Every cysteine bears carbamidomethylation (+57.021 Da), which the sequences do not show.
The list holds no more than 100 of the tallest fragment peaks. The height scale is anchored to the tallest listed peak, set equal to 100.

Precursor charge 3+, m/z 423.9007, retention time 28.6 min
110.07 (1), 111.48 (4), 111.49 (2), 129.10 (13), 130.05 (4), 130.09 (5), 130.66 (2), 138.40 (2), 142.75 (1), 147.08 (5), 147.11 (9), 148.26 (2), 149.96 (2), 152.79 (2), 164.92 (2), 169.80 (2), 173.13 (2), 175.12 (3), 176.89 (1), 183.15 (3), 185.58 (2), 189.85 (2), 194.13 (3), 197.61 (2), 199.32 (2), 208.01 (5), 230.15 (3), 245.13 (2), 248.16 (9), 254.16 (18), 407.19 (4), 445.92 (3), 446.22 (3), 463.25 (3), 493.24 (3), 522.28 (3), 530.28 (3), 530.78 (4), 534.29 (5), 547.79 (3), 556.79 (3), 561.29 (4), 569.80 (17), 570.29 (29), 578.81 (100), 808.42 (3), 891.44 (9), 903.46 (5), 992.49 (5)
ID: LPRPNGTANTTK
Confidence: almost certain, 99%
Matched intensity: 73%; Cleavages seen: 7 of 11; Species: Homo sapiens; Measured neutral mass: 1268.680 Da
Peak labels: 129.10 = y1-H2O, 130.09 = y1-NH3, 147.11 = y1, 175.12 = b3-H2O^2+, 183.15 = a2, 230.15 = y2-H2O, 248.16 = y2, 254.16 = internal-PR, 446.22 = y4-NH3, 463.25 = y4, 522.28 = internal-PRPNG, 530.28 = y10^2+, 530.78 = y10^2+ isotope, 534.29 = y5, 569.80 = y11-H2O^2+, 570.29 = y11-NH3^2+, 578.81 = y11^2+, 903.46 = y9

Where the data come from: The sample was sourced from Homo sapiens. The fragments were produced by HCD.